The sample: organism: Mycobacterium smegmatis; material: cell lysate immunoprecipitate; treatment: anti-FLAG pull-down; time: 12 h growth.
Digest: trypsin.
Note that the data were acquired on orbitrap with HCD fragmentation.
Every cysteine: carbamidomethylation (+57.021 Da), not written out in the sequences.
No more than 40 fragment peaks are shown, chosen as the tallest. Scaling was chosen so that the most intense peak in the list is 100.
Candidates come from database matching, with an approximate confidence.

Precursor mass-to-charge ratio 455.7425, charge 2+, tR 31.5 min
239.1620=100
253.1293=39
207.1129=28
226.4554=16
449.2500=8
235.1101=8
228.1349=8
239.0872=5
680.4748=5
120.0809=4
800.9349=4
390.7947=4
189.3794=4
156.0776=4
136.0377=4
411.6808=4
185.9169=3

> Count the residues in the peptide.
Peptide length = 8 residues.

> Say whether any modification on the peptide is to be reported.
No modifications to list.

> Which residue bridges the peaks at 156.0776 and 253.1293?
That is a gap of 97.0517, so it matches proline (P) (residue mass 97.0528).

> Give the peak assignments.
y1 +H at 156.0776, y2 +P at 253.1293, y4 +PV at 449.2500, b2 +SF at 235.1101, a2 at 207.1129, imm. F at 120.0809

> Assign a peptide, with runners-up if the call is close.
SFLNPVPH (prob. 98%)

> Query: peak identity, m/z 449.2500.
Assignment for m/z 449.2500: y4, i.e. the last 4 residues (PVPH), charge 1+.